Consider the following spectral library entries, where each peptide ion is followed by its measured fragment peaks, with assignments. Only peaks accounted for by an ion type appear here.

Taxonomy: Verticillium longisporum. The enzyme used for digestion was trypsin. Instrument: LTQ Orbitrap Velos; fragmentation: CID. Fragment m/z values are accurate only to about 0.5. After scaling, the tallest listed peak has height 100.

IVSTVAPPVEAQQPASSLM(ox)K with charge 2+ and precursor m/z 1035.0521
571.17, 10 b(6)
581.43, 5 y(5)
749.83, 70 y(14)(2+)
920.16, 13 y(18)-H2O(2+)
993.62, 3 b(10)
1076.53, 8 y(10)
1205.70, 6 y(11)
1320.61, 6 b(13)
1384.65, 5 y(13)-NH3
1385.77, 3 y(13)-NH3+i
1401.83, 7 y(13)
1488.78, 5 b(15)
1498.61, 100 y(14)
1569.78, 18 y(15)
1668.99, 9 y(16)
1776.14, 5 b(18)
Reliability: confident, 99%

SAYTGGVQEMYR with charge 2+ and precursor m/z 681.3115
322.27, 5 b(3)
338.23, 22 y(2)
405.24, 5 b(4)-H2O
423.13, 15 b(4)
462.36, 9 b(5)-H2O
469.24, 16 y(3)
480.30, 9 b(5)
520.82, 12 y(9)(2+)
537.26, 4 b(6)
593.39, 22 y(10)-H2O(2+)
598.47, 22 y(4)
602.41, 93 y(10)(2+)
608.29, 2 a(7)
618.25, 23 b(7)-H2O
636.29, 21 b(7)
637.10, 1 b(7)+i
672.25, 100 parent-H2O(2+)
708.45, 2 y(5)-H2O
726.36, 71 y(5)
727.43, 1 y(5)+i
746.31, 7 b(8)-H2O
747.23, 1 b(8)-H2O+i
764.28, 10 b(8)
825.30, 16 y(6)
875.34, 5 b(9)-H2O
882.44, 50 y(7)
893.33, 6 b(9)
939.50, 87 y(8)
940.57, 2 y(8)+i
1006.41, 11 b(10)-H2O
1024.37, 19 b(10)
1040.49, 64 y(9)
1041.58, 2 y(9)+i
1169.47, 5 b(11)-H2O
1187.39, 18 b(11)
1203.62, 7 y(10)
Reliability: confident, 99%

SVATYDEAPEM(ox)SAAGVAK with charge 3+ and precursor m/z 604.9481
359.30, 5 b(4)
445.19, 6 y(5)
479.79, 22 y(10)-H2O(2+)
488.97, 100 y(10)(2+)
524.53, 45 y(11)(2+)
646.40, 12 y(13)(2+)
766.45, 8 b(7)
767.40, 5 b(7)+i
778.43, 12 y(15)(2+)
798.38, 19 b(16)(2+)
813.75, 30 y(16)(2+)
819.28, 17 b(8)-H2O
820.43, 5 b(8)-H2O+i
837.29, 31 b(8)
838.48, 5 b(8)+i
976.51, 9 y(10)
Reliability: confident, 99%